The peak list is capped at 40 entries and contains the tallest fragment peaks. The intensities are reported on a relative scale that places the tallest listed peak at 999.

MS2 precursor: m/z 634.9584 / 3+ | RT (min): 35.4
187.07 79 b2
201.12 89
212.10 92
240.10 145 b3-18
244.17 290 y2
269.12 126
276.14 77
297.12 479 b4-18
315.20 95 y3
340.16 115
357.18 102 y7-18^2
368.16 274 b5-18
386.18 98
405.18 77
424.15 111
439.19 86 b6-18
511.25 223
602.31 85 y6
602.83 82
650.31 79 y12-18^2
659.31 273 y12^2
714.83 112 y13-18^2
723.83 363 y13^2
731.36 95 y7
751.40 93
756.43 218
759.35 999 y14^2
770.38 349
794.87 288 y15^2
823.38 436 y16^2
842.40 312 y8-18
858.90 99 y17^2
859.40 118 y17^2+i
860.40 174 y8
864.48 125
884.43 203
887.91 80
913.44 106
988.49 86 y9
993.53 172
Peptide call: EGAGAAEEEAKEEASEAPK
P(correct): 99%
Also possible: none in contention
Mods: none | Formula: C77H123N21O35 | Backbone bonds with an ion: 12 of 18 | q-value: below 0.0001 | Neutral mass: 1901.853 Da

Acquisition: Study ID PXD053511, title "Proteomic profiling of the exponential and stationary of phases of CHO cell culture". Biological source: Cricetulus griseus. Sample details: strain: CHO-K1GS (non-antibody producing); material: cell pellet; medium: CD FortiCHO with 4 mM L-glutamine; treatment: cycloheximide before harvest; dose: 100 µg/ml for 5 min; time: 96 h (exponential phase). The enzyme used for digestion was trypsin. For these measurements the instrument was Orbitrap Eclipse and fragmentation was done by HCD.